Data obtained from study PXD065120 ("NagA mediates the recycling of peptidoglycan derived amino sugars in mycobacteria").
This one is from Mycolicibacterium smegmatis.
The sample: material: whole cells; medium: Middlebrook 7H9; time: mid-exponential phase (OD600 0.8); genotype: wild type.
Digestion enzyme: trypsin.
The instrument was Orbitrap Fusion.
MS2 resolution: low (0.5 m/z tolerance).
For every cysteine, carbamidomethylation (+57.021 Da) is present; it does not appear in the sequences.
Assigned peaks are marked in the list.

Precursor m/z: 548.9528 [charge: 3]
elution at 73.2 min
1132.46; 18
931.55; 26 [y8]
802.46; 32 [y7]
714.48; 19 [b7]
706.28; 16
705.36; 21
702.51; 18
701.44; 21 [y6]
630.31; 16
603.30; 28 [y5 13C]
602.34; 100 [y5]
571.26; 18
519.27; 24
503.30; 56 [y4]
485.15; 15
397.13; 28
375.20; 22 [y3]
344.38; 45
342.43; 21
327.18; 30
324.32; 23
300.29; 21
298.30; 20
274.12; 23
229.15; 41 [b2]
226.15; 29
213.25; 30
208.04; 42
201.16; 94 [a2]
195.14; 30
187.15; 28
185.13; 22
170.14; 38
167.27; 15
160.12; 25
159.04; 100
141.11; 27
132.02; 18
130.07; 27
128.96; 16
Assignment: EVIADSVETVVQAER
Est. probability: 99%
Formula: C69H117N19O27 | Error: -0.0 ppm | Bonds covered: 7 of 14 | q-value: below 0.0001 | Residues whose order the peaks leave open: E1-V2, I3-V7, A13-R15